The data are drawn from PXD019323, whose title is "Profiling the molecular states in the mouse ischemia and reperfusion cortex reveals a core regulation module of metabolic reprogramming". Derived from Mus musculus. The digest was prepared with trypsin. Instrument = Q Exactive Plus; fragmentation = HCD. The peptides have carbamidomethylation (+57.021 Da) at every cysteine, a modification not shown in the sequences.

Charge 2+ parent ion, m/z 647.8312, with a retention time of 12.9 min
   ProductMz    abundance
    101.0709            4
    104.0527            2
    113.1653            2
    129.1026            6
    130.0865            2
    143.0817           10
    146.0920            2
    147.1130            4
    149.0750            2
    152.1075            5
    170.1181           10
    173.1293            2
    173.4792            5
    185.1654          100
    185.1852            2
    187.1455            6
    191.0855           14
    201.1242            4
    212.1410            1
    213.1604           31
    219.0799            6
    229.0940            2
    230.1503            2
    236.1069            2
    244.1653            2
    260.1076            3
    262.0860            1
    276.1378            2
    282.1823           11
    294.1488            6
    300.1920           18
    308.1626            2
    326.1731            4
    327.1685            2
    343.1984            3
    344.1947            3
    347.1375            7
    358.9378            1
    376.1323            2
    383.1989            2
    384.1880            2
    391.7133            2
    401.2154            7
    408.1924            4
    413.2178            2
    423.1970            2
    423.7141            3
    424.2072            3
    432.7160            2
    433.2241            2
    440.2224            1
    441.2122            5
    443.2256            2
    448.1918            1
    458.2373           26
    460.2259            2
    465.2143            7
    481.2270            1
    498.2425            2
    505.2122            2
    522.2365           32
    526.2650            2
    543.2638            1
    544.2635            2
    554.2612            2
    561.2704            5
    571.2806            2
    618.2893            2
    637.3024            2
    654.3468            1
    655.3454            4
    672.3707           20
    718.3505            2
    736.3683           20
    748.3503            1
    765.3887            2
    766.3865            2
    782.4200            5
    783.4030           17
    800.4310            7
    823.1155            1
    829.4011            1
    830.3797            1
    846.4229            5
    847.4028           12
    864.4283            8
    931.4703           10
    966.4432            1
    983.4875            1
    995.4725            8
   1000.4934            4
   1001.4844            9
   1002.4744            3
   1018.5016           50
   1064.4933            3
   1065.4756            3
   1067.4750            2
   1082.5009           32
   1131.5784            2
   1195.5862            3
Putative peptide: VISMQK(hib)GGNM(ox)K
ID confidence: high, 90%
Share of listed intensity explained: 76%
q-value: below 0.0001
From protein: Creatine kinase B-type (Ckb, Q04447)
Residues: 237-247
Order taken from the database: none
Annotated peaks:
101.0709  imm. Q
104.0527  imm. M
129.1026  y1-18
130.0865  y1-17
147.1130  y1
173.1293  internal IS-28
185.1654  a2
191.0855  internal SM-28
201.1242  internal IS
213.1604  b2
219.0799  internal SM
229.0940  internal GGN
230.1503  y2-64
260.1076  internal MQ
262.0860  internal NM(ox)
276.1378  y2-18
282.1823  b3-18
294.1488  y2
300.1920  b3
343.1984  internal QK(hib)
344.1947  y3-64
347.1375  internal SMQ
376.1323  internal GGNM(ox)
401.2154  y4-64
408.1924  y3
424.2072  y7-17^2
432.7160  y7^2
443.2256  internal K(hib)GGN
448.1918  y4-17
458.2373  y5-64
460.2259  internal ISMQ
465.2143  y4
498.2425  y8^2
505.2122  y5-17
522.2365  y5
561.2704  internal SMQK(hib)
672.3707  y6-64
736.3683  y6
800.4310  y7-64
847.4028  y7-17
864.4283  y7
931.4703  y8-64
995.4725  y8
1018.5016  y9-64
1064.4933  y9-18
1065.4756  y9-17
1082.5009  y9
1195.5862  y10